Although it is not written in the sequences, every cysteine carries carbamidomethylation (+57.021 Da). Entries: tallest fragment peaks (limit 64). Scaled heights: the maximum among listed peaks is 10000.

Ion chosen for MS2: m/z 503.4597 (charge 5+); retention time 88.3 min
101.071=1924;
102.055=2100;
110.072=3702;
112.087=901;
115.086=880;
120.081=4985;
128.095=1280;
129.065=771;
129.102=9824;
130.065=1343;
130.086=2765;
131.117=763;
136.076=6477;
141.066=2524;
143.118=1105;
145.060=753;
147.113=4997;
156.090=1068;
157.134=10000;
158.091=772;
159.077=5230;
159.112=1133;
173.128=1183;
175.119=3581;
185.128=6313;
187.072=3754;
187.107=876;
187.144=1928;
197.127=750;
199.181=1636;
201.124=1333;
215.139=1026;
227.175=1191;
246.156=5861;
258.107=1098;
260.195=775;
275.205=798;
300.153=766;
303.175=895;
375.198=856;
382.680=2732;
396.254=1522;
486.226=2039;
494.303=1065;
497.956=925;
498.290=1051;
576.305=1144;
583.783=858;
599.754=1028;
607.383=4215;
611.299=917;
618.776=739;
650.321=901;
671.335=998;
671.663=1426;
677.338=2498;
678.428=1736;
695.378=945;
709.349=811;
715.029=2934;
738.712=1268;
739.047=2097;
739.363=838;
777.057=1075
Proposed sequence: LADALQ(+0.98)ELRAQHEDQVEQYKK
Certainty: 35%
Other contenders: LADALQELRAQ(+0.98)HEDQVEQYKK (30%); LADALQELRAQHEDQ(+0.98)VEQYKK (15%)
Localization is not certain.
Peak labels for the first candidate:
101.071 → imm. Q
102.055 → imm. E
110.072 → imm. H
112.087 → imm. R-NH3
129.102 → y1-H2O
130.086 → y1-NH3
136.076 → imm. Y
147.113 → y1
157.134 → a2
185.128 → b2
258.107 → int ADA
275.205 → y2
300.153 → b3
583.783 → y9^2
677.338 → y16^3
695.378 → y5
715.029 → y17^3
738.712 → y18^3
739.047 → y18^3 isotope
777.057 → y19^3

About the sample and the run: The material is from Homo sapiens. The protein sample was treated with trypsin for digestion. Frag. method: HCD.